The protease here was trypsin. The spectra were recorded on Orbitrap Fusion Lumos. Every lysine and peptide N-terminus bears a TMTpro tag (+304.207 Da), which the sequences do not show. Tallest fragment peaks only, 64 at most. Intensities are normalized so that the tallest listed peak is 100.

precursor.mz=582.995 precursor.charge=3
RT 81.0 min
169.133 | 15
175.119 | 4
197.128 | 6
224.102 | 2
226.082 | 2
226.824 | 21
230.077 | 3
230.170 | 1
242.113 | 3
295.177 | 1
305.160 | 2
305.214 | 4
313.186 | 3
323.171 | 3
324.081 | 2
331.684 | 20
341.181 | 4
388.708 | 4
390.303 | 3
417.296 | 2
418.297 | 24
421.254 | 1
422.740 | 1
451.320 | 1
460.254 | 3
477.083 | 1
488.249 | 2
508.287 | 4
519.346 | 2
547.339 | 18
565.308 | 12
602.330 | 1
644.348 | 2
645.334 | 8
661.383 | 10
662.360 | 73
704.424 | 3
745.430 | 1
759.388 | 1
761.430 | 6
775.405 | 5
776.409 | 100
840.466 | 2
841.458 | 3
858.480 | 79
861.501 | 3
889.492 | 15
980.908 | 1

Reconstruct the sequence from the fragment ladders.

Precursor at m/z 582.995 and 3+, hence neutral mass 1745.963 Da.

y fragments, read from the C-terminus, starting with one water and one proton (19.018):
y1 175.119: +156.101 = R
y3 421.254: +246.135 = possibly F + V (order not shown)
y4 508.287: +87.033 = S
y5 565.308: +57.021 = G
y6 662.360: +97.052 = P
y7 761.430: +99.070 = V
y8 858.480: +97.050 = P
What is left from the last y ion to MH+: 888.49 = a stretch of undetermined residues

Starting from a proton (1.007), the b series reads from the N-terminus:
b1 418.297: +417.290 = L/I with the terminal +304.21
b2 547.339: +129.042 = E
b3 661.383: +114.044 = N
b4 776.409: +115.026 = D
b5 889.492: +113.083 = L/I

What the steps support is LENDLPVPGS<246.135>R; they leave the rest open. Mass does not tell L from I, so L stands for either.

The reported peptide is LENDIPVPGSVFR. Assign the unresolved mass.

Gap 246.135 -> VF (246.137)
The peptide's calculated mass is 1745.964 Da.

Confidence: 0.99
Assigned peaks:
776.41	b(4)
858.48	y(8)
662.36	y(6)
418.30	b(1)
331.68	y(6)²⁺
547.34	b(2)
169.13	int PV-CO
889.49	b(5)
565.31	y(5)
661.38	b(3)
645.33	y(6)-NH3
761.43	y(7)
197.13	int PV
175.12	y(1)
508.29	y(4)
341.18	int VPGS
305.21	intact tag
323.17	y(6)-NH3²⁺
242.11	int PGS
230.08	int ND
390.30	a(1)
861.50	a(5)
841.46	y(8)-NH3
488.25	int PGSVF
305.16	y(2)-NH3
224.10	int PGS-H2O
519.35	a(2)
840.47	y(8)-H2O
759.39	b(4)-NH3
421.25	y(3)